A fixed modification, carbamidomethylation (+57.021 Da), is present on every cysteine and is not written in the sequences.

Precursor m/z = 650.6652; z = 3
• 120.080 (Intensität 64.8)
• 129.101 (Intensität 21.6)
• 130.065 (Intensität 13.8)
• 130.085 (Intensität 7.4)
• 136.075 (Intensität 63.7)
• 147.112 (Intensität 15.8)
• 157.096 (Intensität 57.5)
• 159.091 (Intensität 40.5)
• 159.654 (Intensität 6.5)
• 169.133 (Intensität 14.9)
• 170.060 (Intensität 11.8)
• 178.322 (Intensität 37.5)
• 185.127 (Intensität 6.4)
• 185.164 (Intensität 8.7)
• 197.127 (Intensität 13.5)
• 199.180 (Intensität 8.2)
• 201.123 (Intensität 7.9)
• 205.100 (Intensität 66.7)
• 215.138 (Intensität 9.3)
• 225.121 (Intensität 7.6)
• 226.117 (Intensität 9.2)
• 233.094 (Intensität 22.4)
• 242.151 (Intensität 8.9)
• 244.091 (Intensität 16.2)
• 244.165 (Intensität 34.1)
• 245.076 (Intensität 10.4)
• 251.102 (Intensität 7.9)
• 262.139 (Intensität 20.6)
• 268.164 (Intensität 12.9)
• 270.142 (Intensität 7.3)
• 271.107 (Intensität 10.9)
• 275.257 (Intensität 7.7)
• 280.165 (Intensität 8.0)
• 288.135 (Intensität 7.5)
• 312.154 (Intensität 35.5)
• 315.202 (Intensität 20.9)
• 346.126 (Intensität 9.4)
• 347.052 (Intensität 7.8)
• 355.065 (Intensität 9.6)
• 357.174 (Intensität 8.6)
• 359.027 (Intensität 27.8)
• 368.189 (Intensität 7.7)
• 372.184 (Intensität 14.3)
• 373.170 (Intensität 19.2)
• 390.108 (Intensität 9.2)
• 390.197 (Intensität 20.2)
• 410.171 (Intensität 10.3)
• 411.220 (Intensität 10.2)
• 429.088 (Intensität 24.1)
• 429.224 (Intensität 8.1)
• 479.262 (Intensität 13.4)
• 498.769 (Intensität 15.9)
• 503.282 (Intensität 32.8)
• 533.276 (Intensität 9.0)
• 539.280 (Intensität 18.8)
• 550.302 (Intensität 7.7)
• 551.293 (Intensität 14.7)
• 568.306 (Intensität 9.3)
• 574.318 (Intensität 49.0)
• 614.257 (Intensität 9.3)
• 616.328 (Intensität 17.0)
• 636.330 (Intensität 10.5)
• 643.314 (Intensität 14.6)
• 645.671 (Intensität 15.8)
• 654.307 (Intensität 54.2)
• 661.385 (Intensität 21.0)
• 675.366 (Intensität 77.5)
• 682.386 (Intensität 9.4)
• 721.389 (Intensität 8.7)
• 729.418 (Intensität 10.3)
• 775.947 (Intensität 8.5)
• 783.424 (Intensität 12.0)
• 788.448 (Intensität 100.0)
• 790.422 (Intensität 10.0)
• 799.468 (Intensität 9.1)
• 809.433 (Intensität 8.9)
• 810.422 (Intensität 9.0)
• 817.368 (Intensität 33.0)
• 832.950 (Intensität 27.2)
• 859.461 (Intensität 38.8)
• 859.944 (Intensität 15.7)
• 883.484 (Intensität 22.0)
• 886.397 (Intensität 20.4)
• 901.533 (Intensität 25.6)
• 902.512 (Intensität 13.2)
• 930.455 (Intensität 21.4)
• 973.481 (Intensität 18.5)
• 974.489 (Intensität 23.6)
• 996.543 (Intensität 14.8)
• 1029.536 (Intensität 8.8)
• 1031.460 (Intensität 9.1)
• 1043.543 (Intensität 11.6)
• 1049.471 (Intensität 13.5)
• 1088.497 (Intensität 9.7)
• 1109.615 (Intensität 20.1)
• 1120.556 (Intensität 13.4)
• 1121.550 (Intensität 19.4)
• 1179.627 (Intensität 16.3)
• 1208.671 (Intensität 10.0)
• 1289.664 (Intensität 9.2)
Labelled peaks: 147.112 [y1 +K], 262.139 [y2 +D], 390.197 [y3 +Q], 503.282 [y4 +L], 574.318 [y5 +A], 675.366 [y6 +T], 788.448 [y7 +L], 901.533 [y8 +I], 1179.627 [y10 +DY], 859.461 [y15++], 233.094 [b2 +TM], 429.224 [b4 +PV], 643.314 [b6 +DV], 886.397 [b8 +QD], 1049.471 [b9 +Y], 129.101 [y1-H2O], 130.085 [y1-NH3], 372.184 [y3-H2O], 373.170 [y3-NH3], 1289.664 [y11-H2O], 1031.460 [b9-H2O], 205.100 [a2], 312.154 [int. PVD], 357.174 [int. LQD], 411.220 [int. PVDV], 539.280 [int. PVDVQ], 654.307 [int. PVDVQD], 136.075 [imm Y]
Sequence: TMPVDVQDYILTALQDK
Confidence in the match: very strong, 99%
Modified residues: none
Molecular formula: C86H140N20O29S
Monoisotopic mass: 1948.9816 Da
Measured neutral mass: 1948.974 Da
Order not shown by the fragments: T1-M2, P3-V4, D5-V6

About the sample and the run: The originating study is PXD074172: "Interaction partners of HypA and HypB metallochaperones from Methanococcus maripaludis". The specimen is from Methanococcus maripaludis. Strep-tagged bait proteins purified on Strep-Tactin resin; bait-containing fractions combined and processed (some as gel bands); LC-MS/MS on Orbitrap Fusion Lumos. Recorded for this sample: material: Strep-Tactin affinity-purified protein complexes. The peptides result from digestion with trypsin. The instrument used was Orbitrap Fusion Lumos.